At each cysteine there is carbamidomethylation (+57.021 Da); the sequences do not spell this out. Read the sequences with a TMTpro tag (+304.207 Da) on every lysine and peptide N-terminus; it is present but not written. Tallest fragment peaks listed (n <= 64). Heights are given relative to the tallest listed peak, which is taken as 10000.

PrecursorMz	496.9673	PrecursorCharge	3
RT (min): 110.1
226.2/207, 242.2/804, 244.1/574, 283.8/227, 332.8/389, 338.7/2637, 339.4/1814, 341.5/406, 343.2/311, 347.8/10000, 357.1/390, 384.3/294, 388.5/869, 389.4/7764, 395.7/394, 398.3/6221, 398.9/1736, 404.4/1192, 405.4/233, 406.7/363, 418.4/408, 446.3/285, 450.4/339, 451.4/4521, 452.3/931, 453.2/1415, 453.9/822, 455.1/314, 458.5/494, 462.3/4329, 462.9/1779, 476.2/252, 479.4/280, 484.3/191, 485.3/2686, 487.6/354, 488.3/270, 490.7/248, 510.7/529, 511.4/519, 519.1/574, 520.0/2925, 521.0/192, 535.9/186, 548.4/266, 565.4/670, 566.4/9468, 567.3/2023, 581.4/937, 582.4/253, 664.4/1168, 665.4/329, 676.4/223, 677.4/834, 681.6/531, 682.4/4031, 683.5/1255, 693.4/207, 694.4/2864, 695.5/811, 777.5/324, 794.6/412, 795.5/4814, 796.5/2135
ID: LYTLQDK (confidence 99%)
Chemical formula: C56[13C]14H115N11[15N]4O19
Theoretical neutral mass: 1487.8845 Da
Bond coverage: 6 of 6
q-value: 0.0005
Fragment ions: 451.4 y1 +K; 566.4 y2 +D; 694.4 y3 +Q; 347.8 y3²⁺; 404.4 y4²⁺ +L; 418.4 b1 +L; 581.4 b2 +Y; 682.4 b3 +T; 795.5 b4 +L; 398.3 b4²⁺; 462.3 b5²⁺ +Q; 520.0 b6²⁺ +D; 548.4 y2-H2O; 676.4 y3-H2O; 677.4 y3-NH3; 664.4 b3-H2O; 777.5 b4-H2O; 389.4 b4-H2O²⁺; 452.3 y1+i; 567.3 y2+i; 582.4 b2+i; 665.4 b3-H2O+i; 683.5 b3+i; 695.5 y3+i; 796.5 b4+i

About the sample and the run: The sample derives from Homo sapiens. Enzyme: trypsin. Instrument used: Orbitrap Fusion. Fragmentation used: CID. Low-resolution MS/MS; allow 0.5 m/z on fragment masses.